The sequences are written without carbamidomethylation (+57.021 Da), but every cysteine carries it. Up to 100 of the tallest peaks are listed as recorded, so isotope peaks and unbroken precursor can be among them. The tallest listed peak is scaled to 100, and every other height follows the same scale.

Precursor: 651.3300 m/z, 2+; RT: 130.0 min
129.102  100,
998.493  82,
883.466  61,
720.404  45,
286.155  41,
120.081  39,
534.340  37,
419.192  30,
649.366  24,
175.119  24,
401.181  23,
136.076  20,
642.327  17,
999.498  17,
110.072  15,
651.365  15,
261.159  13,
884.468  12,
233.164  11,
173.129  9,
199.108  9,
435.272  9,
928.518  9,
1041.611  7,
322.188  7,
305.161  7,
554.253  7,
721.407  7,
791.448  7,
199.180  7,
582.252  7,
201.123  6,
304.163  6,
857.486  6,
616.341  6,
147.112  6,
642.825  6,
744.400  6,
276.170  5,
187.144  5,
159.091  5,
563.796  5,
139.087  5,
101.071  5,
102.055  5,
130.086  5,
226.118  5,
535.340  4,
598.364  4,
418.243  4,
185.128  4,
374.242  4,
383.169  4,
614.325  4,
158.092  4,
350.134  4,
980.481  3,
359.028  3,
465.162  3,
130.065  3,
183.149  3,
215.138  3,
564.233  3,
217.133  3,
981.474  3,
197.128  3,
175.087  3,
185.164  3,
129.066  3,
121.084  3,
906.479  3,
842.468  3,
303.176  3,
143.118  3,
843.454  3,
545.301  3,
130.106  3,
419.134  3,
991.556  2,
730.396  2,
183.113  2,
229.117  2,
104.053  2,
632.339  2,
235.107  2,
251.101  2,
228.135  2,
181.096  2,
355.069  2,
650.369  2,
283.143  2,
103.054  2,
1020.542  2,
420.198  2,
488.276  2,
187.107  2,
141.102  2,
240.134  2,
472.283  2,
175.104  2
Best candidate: [Formyl]-FKDYADVLFR (85%)
Molecular formula: C62H88N14O17 | Theoretical neutral mass: 1300.6452 Da | Intensity explained: 61% | Backbone bonds with an ion: 9 of 9 | Protein match: Lactase/phlorizin hydrolase (Lct, F8VPT3) | Order taken from the database: none
Identified fragments:
998.493,y8
883.466,y7
720.404,y6
286.155,b2-18
120.081,imm F
534.340,y4
419.192,b3
649.366,y5
175.119,y1
401.181,b3-18
136.076,imm Y
642.327,precursor-18(2+)
999.498,y8+i
261.159,int. LF
884.468,y7+i
233.164,int. LF-28
435.272,y3
322.188,y2
305.161,y2-17
721.407,y6+i
582.252,b4
304.163,b2
642.825,precursor-18(2+)+i
276.170,a2
563.796,y9(2+)
535.340,y4+i
418.243,y3-17
158.092,y1-17
350.134,int. DYA
465.162,int. DYAD
121.084,imm F+i
632.339,y5-17
235.107,int. YA
650.369,y5+i
420.198,b3+i

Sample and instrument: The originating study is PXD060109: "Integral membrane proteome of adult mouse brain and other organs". Organism: Mus musculus. Sample details: genotype: wild type; material: intestine; extract: integral membrane fraction (carbonate-extracted); time: adult. Digested with trypsin.